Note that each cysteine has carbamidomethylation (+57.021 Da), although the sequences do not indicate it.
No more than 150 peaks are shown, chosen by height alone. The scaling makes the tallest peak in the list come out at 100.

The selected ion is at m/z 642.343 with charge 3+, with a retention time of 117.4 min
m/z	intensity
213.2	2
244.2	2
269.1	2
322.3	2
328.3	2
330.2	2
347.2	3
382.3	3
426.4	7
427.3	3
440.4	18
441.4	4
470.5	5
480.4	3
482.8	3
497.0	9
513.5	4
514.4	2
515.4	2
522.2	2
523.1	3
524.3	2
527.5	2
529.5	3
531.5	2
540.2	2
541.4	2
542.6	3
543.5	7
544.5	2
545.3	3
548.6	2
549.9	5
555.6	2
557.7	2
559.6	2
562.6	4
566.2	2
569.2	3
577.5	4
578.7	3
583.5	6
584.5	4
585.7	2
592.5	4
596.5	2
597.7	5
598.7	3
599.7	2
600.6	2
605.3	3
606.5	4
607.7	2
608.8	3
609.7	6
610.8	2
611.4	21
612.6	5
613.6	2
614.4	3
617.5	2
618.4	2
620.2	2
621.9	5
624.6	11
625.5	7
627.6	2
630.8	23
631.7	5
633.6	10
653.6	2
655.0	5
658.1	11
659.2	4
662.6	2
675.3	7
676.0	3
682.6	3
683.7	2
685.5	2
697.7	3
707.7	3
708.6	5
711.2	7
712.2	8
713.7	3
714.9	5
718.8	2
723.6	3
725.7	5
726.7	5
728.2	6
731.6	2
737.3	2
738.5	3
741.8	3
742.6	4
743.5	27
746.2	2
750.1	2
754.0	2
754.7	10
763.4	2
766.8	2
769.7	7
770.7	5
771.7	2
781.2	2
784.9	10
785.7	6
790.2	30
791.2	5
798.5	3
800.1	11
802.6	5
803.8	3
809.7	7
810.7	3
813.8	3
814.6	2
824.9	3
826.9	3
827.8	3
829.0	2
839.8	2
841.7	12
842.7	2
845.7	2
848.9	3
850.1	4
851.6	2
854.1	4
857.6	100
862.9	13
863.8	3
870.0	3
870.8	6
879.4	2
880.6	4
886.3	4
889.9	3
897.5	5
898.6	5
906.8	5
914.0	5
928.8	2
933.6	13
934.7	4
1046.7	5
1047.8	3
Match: IRPEDMHIMANIFLPK
Probability: 0.99
Cleavages seen: 6 of 15
Protein match: NERD domain-containing protein (NWMN_1679, A0A0H3K8W5)
Location: 119-134
Measured neutral mass: 1924.007 Da
Order not shown by the fragments: I1-D5, M6-H7, A10-F13, P15-K16
Assignments: 244.2 y2, 440.4 b7²⁺, 497.0 b8²⁺, 611.4 b5, 612.6 b5+i, 658.1 y11²⁺, 784.9 b13²⁺, 802.6 y7, 841.7 b14²⁺, 933.6 y8, 934.7 y8+i, 1046.7 y9, 1047.8 y9+i

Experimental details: The origin of the sample is Staphylococcus aureus subsp. aureus str. Newman. The proteins underwent trypsin digestion. Ion dissociation was performed by CID. Fragment tolerance: 0.5 m/z.